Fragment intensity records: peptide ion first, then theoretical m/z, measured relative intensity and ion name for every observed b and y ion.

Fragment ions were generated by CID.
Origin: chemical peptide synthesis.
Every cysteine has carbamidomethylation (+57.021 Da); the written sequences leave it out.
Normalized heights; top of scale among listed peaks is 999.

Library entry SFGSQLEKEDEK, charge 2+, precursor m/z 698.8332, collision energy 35
581.78 999 y(10)++
777.36 500 y(6)
890.45 440 y(7)
1162.56 400 y(10)
648.32 370 y(5)
655.32 140 y(11)++
553.27 120 y(9)++
1018.51 120 y(8)
1105.54 120 y(9)
509.76 110 y(8)++
1250.55 110 b(11)
620.30 90 b(6)
235.11 80 b(2)
520.22 60 y(4)
749.35 60 b(7)
292.13 50 b(3)
625.78 50 b(11)++
1121.51 50 b(10)
379.16 40 b(4)
507.22 40 b(5)
439.22 30 b(8)++
877.44 30 b(8)
1006.48 30 b(9)
276.16 20 y(2)
391.18 20 y(3)
561.26 10 b(10)++

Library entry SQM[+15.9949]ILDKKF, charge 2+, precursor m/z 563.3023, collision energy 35
422.28 999 y(3)
704.33 688 b(6)
480.76 621 b(8)++
476.22 377 b(4)
216.10 311 b(2)
537.30 311 y(4)
294.18 289 y(2)
363.13 244 b(3)
589.30 244 b(5)
910.51 244 y(7)
455.76 222 y(7)++
763.47 178 y(6)
650.39 155 y(5)
832.42 111 b(7)
382.24 67 y(6)++
166.09 44 y(1)
519.79 44 y(8)++
960.52 44 b(8)
269.16 22 y(4)++

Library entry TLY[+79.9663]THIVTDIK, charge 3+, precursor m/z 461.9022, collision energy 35
562.75 999 b(9)++
585.28 919 y(9)++
260.20 440 y(2)
405.18 120 b(6)++
215.14 90 b(2)
147.11 70 y(1)
575.34 70 y(5)
696.28 60 b(5)
641.83 50 y(10)++
348.64 40 b(5)++
454.72 40 b(7)++
619.30 40 b(10)++
375.22 30 y(3)
476.27 30 y(4)
809.36 30 b(6)
188.12 20 y(3)++
413.25 20 y(7)++
505.24 20 b(8)++
688.42 20 y(6)
130.60 10 y(2)++
288.17 10 y(5)++
344.72 10 y(6)++

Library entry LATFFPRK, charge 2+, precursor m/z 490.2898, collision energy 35
398.23 999 y(6)++
547.34 440 y(4)
433.75 320 y(7)++
795.45 310 y(6)
694.40 290 y(5)
400.27 280 y(3)
185.13 100 b(2)
286.18 90 b(3)
833.47 40 b(7)
347.71 30 y(5)++
417.24 30 b(7)++
866.49 30 y(7)
274.17 20 y(4)++
580.31 20 b(5)
303.21 10 y(2)
433.24 10 b(4)

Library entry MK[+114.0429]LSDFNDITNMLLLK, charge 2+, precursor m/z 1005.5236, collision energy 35
1637.77 999 b(13)
1636.86 909 y(14)
1523.78 899 y(13)
1524.68 759 b(12)
587.83 739 y(10)++
1321.72 719 y(11)
487.27 579 b(3)
832.50 559 y(7)
1174.65 519 y(10)
945.58 450 y(8)
836.40 400 b(6)
689.33 390 b(5)
374.19 350 b(2)
1060.61 310 y(9)
1065.47 310 b(8)
1436.75 310 y(12)
875.93 290 b(14)++
819.39 260 b(13)++
731.45 240 y(6)
950.44 220 b(7)
1178.55 210 b(9)
574.30 190 b(4)
373.28 180 y(3)
1279.60 180 b(10)
589.78 160 b(9)++
486.36 140 y(4)
617.41 130 y(5)
762.84 120 b(12)++
1750.85 120 b(14)
762.39 100 y(13)++
697.32 70 b(11)++
932.47 70 b(15)++
940.00 60 y(15)++
1863.93 50 b(15)
473.29 30 y(8)++
718.88 30 y(12)++
1393.64 30 b(11)
640.30 20 b(10)++
661.36 20 y(11)++

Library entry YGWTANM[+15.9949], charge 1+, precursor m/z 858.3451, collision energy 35
693.30 999 b(6)
452.18 410 y(4)
579.26 390 b(5)
638.26 320 y(5)
351.13 190 y(3)
280.10 160 y(2)
508.22 120 b(4)
407.17 60 b(3)
695.28 30 y(6)

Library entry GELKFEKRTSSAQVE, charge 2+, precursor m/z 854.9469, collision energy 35
781.42 999 b(14)++
731.89 340 b(13)++
761.91 270 y(13)++
1281.64 230 y(11)
1005.53 200 y(9)
1134.57 200 y(10)
832.46 150 b(7)
705.37 130 y(12)++
877.44 130 y(8)
704.36 110 b(6)
575.32 90 b(5)
632.34 70 b(11)++
988.56 70 b(8)
1334.71 60 b(12)
667.86 50 b(12)++
1263.67 40 b(11)
1176.64 30 b(10)
428.25 20 b(4)
641.33 20 y(11)++
721.34 20 y(7)
1089.61 20 b(9)
1409.74 20 y(12)
826.44 10 y(14)++

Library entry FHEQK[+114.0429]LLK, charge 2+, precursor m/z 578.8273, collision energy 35
872.52 999 y(6)
743.48 819 y(5)
505.29 739 y(7)++
285.13 639 b(2)
414.18 410 b(3)
1010.54 300 b(7)
505.77 270 b(7)++
897.46 160 b(6)
542.24 110 b(4)
615.42 90 y(4)
260.20 80 y(2)
373.28 80 y(3)
784.37 80 b(5)
449.23 40 b(6)++
1009.58 40 y(7)
372.24 30 y(5)++
271.62 20 b(4)++
392.69 20 b(5)++